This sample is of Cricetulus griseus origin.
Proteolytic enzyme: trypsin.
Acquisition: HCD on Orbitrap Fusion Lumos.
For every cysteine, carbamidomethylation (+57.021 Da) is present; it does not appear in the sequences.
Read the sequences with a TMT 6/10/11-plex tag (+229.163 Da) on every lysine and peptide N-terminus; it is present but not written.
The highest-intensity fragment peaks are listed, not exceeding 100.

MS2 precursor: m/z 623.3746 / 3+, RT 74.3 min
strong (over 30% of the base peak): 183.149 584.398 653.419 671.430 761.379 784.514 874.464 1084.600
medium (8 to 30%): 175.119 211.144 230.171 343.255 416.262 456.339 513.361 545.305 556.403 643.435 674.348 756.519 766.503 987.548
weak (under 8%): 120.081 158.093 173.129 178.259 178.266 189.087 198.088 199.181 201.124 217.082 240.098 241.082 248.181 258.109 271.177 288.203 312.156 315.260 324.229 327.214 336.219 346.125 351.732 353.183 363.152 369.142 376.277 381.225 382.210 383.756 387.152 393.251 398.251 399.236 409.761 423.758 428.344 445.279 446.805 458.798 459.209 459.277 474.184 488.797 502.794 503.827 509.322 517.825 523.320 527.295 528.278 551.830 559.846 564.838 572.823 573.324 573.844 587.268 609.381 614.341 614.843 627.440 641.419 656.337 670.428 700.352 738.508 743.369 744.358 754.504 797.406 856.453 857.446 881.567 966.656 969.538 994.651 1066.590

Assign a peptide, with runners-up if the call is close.
LLGASLPLLSEEQLR (confident)

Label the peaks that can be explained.
- 158.093: y1-NH3
- 173.129: internal SL-CO
- 175.119: y1
- 183.149: internal LP-CO
- 189.087: internal SE-CO
- 201.124: internal SL
- 211.144: internal LP
- 217.082: internal SE
- 230.171: intact tag
- 240.098: internal EQ-H2O
- 258.109: internal EQ
- 271.177: y2-NH3
- 288.203: y2
- 315.260: a1
- 324.229: internal LPL
- 343.255: b1
- 346.125: internal SEE
- 369.142: internal EEQ-H2O
- 387.152: internal EEQ
- 398.251: y3-H2O
- 399.236: y3-NH3
- 416.262: y3
- 428.344: a2
- 456.339: b2
- 459.209: internal LSEE
- 474.184: internal SEEQ
- 513.361: b3
- 527.295: y4-H2O
- 528.278: y4-NH3
- 545.305: y4
- 556.403: a4
- 584.398: b4
- 643.435: a5
- 653.419: b5-H2O
- 656.337: y5-H2O
- 671.430: b5
- 674.348: y5
- 743.369: y6-H2O
- 744.358: y6-NH3
- 756.519: a6
- 761.379: y6
- 766.503: b6-H2O
- 784.514: b6
- 856.453: y7-H2O
- 874.464: y7
- 881.567: b7
- 966.656: a8
- 969.538: y8-H2O
- 987.548: y8
- 994.651: b8
- 1066.590: y9-H2O
- 1084.600: y9

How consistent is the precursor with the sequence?
Calculation gives m/z 623.3733, hence an error of +2.0 ppm.

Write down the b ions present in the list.
b1, b2, b3, b4, b5, b6, b7 and b8.

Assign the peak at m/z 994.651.
mz=994.651; ion=b8; description=the first 8 residues (LLGASLPL), charge 1+